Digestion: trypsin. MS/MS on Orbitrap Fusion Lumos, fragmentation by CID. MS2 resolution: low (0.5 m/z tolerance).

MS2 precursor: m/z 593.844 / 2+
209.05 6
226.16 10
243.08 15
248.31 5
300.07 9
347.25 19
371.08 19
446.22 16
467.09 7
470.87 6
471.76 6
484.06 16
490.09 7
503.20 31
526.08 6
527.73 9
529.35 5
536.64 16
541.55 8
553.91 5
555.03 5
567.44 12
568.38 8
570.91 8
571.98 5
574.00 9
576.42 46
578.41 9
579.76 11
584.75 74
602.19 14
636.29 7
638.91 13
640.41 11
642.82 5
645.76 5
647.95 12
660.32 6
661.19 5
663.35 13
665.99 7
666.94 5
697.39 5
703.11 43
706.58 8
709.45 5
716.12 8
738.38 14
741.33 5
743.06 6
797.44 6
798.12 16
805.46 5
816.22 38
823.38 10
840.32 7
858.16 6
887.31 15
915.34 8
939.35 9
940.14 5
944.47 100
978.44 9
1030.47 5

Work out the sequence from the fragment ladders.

The neutral mass is 1185.673 Da for the 2+ precursor at m/z 593.844.

y fragments, read from the C-terminus, starting with one water and one proton (19.018):
y? 347.25: +328.23 = a gap of unknown composition
y? 446.22: +98.97 = V
y? 503.20: +56.98 = G
y? 602.19: +98.99 = V
y? 703.11: +100.92 = T
y? 816.22: +113.11 = L/I
y? 887.31: +71.09 = A
y? 944.47: +57.16 = G
From the last y ion to the whole peptide (MH+): 242.21 = a gap, perhaps E + L/I, or K/Q + N

Take a proton (1.007) as the start and read the b series from the N-terminus:
b2 243.08: +242.07 = a gap, perhaps E + L/I, or K/Q + N
b3 300.07: +56.99 = G
b4 371.08: +71.01 = A
b5 484.06: +112.98 = L/I
b? 741.33: +257.27 = a gap, perhaps A + W, or E + K/Q, or R + T
b? 840.32: +98.99 = V
b? 939.35: +99.03 = V
Delta mass, final b ion to full peptide (MH+ minus water): 229.32 = a gap, perhaps D + N, or K/Q + T

Putting the steps together: [242.07 Da]GALTVGVV[229.32 Da]. This is not a full sequence. L is written for L/I.

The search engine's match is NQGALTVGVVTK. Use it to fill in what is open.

NQ accounts for the 242.07 gap (calc. 242.102).
TK accounts for the 229.32 gap (calc. 229.143).
Total: 1185.672 Da calculated, 1185.673 Da from the precursor.

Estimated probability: 99%
Peak identities: y10 (944.47) | prec-H2O^2+ (584.75) | y7 (703.11) | y8 (816.22) | y5 (503.20) | b4 (371.08) | y3 (347.25) | y4 (446.22) | b5 (484.06) | y11^2+ (536.64) | b2 (243.08) | y9 (887.31) | y6 (602.19) | b2-NH3 (226.16) | b9-NH3 (823.38) | b3 (300.07) | b10 (939.35) | b9 (840.32) | b5-NH3 (467.09) | b8 (741.33)